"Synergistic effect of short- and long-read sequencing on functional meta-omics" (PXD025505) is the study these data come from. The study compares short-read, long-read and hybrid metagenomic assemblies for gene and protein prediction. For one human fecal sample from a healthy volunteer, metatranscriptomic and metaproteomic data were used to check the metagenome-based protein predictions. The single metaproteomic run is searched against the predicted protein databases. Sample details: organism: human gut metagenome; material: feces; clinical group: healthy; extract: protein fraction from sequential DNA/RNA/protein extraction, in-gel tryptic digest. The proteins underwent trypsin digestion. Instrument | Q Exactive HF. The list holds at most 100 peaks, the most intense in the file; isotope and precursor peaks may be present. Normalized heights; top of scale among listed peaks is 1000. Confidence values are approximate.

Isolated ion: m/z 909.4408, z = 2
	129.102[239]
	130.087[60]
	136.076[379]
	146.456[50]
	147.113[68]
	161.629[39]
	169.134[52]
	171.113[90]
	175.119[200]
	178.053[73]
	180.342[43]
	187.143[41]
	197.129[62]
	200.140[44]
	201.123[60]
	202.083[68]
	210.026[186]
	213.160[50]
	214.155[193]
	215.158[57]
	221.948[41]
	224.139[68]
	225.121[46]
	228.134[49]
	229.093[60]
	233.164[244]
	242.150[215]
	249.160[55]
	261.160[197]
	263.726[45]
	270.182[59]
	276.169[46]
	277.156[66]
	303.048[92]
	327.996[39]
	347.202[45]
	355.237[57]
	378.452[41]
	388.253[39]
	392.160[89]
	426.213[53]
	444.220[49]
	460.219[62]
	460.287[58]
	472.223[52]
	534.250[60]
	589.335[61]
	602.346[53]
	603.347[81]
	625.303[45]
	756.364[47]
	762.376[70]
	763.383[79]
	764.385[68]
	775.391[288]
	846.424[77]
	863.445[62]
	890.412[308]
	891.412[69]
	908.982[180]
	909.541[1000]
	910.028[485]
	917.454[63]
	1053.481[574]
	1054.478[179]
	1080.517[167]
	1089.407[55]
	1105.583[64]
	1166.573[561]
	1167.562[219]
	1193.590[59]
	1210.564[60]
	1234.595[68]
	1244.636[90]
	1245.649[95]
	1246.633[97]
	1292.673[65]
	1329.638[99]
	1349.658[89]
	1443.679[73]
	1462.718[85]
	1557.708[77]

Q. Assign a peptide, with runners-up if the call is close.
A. FLNNYLYDGEEIATR
Est. probability: 0.99

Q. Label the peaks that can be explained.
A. y1 at 175.12, y2 at 276.17, y3 at 347.20, y4 at 460.29, y5 at 589.34, y7 at 775.39, y8 at 890.41, y9 at 1053.48, y10 at 1166.57, y11 at 1329.64, y12 at 1443.68, y13 at 1557.71, b2 at 261.16, b4-NH3 at 472.22, a2 at 233.16, int LN-CO at 200.14, int LN at 228.13, int NN at 229.09, int YL-CO at 249.16, int YL at 277.16, imm. Y at 136.08, y8 iso1 at 891.41, y9 iso1 at 1054.48

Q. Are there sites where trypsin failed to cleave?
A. The peptide contains none.

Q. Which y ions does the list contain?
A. y1, y2, y3, y4, y5, y7, y8, y9, y10, y11, y12 and y13.

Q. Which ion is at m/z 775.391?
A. m/z 775.391 represents y7, namely the last 7 residues (GEEIATR), charge 1+.